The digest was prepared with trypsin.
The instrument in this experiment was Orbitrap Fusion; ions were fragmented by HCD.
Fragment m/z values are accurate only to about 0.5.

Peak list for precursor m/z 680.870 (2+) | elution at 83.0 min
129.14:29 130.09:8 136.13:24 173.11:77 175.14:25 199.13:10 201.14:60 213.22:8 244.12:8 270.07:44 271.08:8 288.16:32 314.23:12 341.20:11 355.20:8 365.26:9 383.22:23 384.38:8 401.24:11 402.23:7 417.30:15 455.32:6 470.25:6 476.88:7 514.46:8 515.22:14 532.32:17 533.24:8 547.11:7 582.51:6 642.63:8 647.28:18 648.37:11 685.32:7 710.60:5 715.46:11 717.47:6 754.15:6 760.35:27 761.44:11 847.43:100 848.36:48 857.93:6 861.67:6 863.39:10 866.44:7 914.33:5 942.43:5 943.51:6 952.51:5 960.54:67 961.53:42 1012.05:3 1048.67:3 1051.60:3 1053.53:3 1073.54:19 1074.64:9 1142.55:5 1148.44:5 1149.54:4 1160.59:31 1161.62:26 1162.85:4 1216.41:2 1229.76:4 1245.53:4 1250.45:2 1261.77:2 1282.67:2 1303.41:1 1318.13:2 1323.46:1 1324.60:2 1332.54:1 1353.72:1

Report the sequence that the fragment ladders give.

The precursor has m/z 680.870 and charge 2+, which gives a neutral mass of 1359.725 Da.

y ladder, read from the C-terminal end, beginning with water plus a proton (19.018):
y1 175.14: +156.12 = R
y3 417.30: +242.16 = a gap that may be E + L/I, or K/Q + N (this step gives no order)
y4 532.32: +115.02 = D
y5 647.28: +114.96 = D
y6 760.35: +113.07 = L/I
y7 847.43: +87.08 = S
y8 960.54: +113.11 = L/I
y9 1073.54: +113.00 = L/I
y10 1160.59: +87.05 = S
How far from the last y ion to MH+? 200.14 = a gap that may be A + E, or C + P, or L/I + S, or T + V (this step gives no order)

We read the b series from the N-terminus, starting from a proton (1.007):
b2 201.14: +200.13 = a gap that may be A + E, or C + P, or L/I + S, or T + V (this step gives no order)
b3 288.16: +87.02 = S
b4 401.24: +113.08 = L/I
b5 514.46: +113.22 = L/I

Partial sequence: (200.13 Da)SLLSLDD(242.16 Da)R. Any L could be I.

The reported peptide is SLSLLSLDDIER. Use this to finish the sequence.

SL accounts for the 200.13 gap (calc. 200.116).
IE accounts for the 242.16 gap (calc. 242.127).
The peptide's calculated mass is 1359.725 Da.

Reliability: 99%
Explained peaks: 175.14 -> y1 | 417.30 -> y3 | 532.32 -> y4 | 647.28 -> y5 | 760.35 -> y6 | 847.43 -> y7 | 960.54 -> y8 | 1073.54 -> y9 | 1160.59 -> y10 | 201.14 -> b2 | 288.16 -> b3 | 401.24 -> b4 | 514.46 -> b5 | 515.22 -> y4-NH3 | 942.43 -> y8-H2O | 943.51 -> y8-NH3 | 1142.55 -> y10-H2O | 270.07 -> b3-H2O | 383.22 -> b4-H2O | 173.11 -> a2 | 384.38 -> b4-H2O iso1 | 533.24 -> y4 iso1 | 761.44 -> y6 iso1 | 848.36 -> y7 iso1 | 961.53 -> y8 iso1 | 1074.64 -> y9 iso1 | 1161.62 -> y10 iso1